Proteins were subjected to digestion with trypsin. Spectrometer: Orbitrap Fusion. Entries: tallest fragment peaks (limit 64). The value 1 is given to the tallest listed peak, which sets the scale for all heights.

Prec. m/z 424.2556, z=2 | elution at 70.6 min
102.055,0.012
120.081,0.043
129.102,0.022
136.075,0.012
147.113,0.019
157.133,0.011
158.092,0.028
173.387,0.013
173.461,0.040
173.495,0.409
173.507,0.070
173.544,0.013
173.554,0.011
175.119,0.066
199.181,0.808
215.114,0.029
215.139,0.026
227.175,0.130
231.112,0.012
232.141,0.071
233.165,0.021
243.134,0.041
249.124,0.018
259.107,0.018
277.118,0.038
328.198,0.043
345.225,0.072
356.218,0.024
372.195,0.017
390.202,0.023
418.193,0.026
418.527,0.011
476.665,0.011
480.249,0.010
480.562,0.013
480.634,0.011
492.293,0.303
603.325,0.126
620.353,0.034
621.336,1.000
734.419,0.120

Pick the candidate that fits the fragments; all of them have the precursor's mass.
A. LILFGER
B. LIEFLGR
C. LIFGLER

B, sequence LIEFLGR. The b and y ion matches total 4 for A, 8 for B and 4 for C.

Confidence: very strong, 99%
Explained peaks: 621.336 (y5) | 199.181 (a2) | 492.293 (y4) | 227.175 (b2) | 603.325 (y5-H2O) | 734.419 (y6) | 345.225 (y3) | 232.141 (y2) | 175.119 (y1) | 120.081 (imm F) | 328.198 (y3-NH3) | 243.134 (int. IE) | 277.118 (int. EF) | 215.114 (y2-NH3) | 158.092 (y1-NH3) | 215.139 (int. IE-CO) | 356.218 (b3) | 390.202 (int. IEF) | 249.124 (int. EF-CO) | 259.107 (int. EF-H2O) | 372.195 (int. IEF-H2O) | 102.055 (imm E)